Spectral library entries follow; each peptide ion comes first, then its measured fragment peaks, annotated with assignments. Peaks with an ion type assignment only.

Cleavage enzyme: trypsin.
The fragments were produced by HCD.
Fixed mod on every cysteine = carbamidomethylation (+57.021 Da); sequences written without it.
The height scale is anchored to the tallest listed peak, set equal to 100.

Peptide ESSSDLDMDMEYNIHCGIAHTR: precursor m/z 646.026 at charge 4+
189.088 17 "a2"
199.071 19 "b2-H2O"
276.167 20 "y2"
286.104 19 "b3-H2O"
290.097 19 "int(SSD)"
362.102 23 "int(DMD)"
376.117 20 "int(DME)"
413.225 23 "y3"
476.236 34 "y8(2+)"
484.262 40 "y4"
488.162 27 "b5-H2O"
589.796 25 "y10(2+)"
654.374 46 "y6"
671.331 65 "y11(2+)"
726.847 21 "y12-H2O(2+)"
735.847 52 "y12(2+)"
801.366 36 "y13(2+)"
814.399 87 "y7"
858.883 55 "y14(2+)"
951.461 100 "y8"
981.922 23 "y16(2+)"
1064.558 23 "y9"
Est. probability: 99%

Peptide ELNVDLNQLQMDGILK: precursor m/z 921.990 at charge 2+
129.102 35 "y1-H2O"
130.087 22 "y1-NH3"
147.113 45 "y1"
186.124 26 "int(NV-CO)"
201.124 20 "int(DL-CO)"
214.119 20 "int(NV)"
215.139 57 "a2"
225.124 42 "b2-H2O"
228.134 30 "int(LN)"
229.119 18 "int(DL)"
242.151 19 "int(QL)"
243.135 31 "b2"
260.198 36 "y2"
329.146 35 "int(NVD)"
339.167 100 "b3-H2O"
357.176 61 "b3"
428.252 16 "a4"
430.304 49 "y4"
438.235 24 "b4-H2O"
456.242 16 "b4"
545.330 18 "y5"
676.371 33 "y6"
787.403 18 "y7-NH3"
804.430 41 "y7"
917.507 34 "y8"
1045.566 22 "y9"
1159.609 52 "y10"
1272.687 28 "y11"
1387.731 54 "y12"
Est. probability: 99%

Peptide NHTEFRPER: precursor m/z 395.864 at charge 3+
84.045 69 "Imm-E-H2O"
87.056 34 "a1"
102.056 31 "Imm-E"
110.072 100 "Imm-H"
112.087 17 "Imm-R-NH3"
120.081 33 "Imm-F"
158.092 14 "y1-NH3"
175.119 80 "y1"
235.083 31 "b2-NH3"
252.110 25 "b2"
335.149 40 "b3-H2O"
352.696 69 "y5(2+)"
357.849 15 "y8(3+)"
390.189 23 "precursor-NH3(3+)"
401.215 31 "y3"
417.216 14 "y6(2+)"
467.741 75 "y7(2+)"
Est. probability: 99%

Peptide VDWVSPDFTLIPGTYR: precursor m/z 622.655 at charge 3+
136.076 10 "Imm-Y"
155.082 3 "int(PG)"
158.093 3 "y1-NH3"
159.092 21 "Imm-W"
175.120 8 "y1"
185.093 2 "int(SP)"
187.108 3 "a2"
187.145 3 "int(TL-CO)"
197.129 3 "int(TL-H2O)"
213.087 5 "int(PD)"
215.103 4 "b2"
215.140 3 "int(TL)"
256.129 3 "int(PGT)"
268.165 2 "int(IPG)"
288.153 2 "y5-H2O(2+)"
297.156 14 "y5(2+)"
300.120 4 "int(SPD)"
302.115 3 "int(DW)"
321.158 3 "y2-NH3"
360.156 4 "int(PDF)"
373.188 2 "a3"
401.182 11 "b3"
439.231 2 "y3"
461.207 2 "int(PDFT)"
496.252 11 "y4"
575.295 3 "y5-H2O"
576.280 7 "y5-NH3"
587.284 3 "b5"
593.305 100 "y5"
706.391 15 "y6"
819.480 6 "y7"
920.518 3 "y8"
1047.479 2 "b9"
Est. probability: 99%

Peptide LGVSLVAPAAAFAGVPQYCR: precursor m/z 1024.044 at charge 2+
171.113 5 "b2"
175.120 7 "y1"
201.123 7 "int(SL)"
226.119 8 "int(PQ)"
240.136 6 "int(APA)"
244.130 6 "int(GVS)"
270.181 5 "b3"
311.172 5 "int(APAA)"
339.204 16 "b4-H2O"
357.213 11 "b4"
371.229 7 "int(SLVA)"
442.307 6 "a5"
452.288 17 "b5-H2O"
470.297 12 "b5"
706.293 7 "y5-NH3"
723.327 38 "y5"
879.413 14 "y7"
950.455 6 "y8"
951.456 7 "y8 isotope"
1097.526 14 "y9"
1168.570 17 "y10"
1239.599 9 "y11"
1407.687 100 "y13"
1478.724 49 "y14"
1577.800 17 "y15"
Est. probability: 99%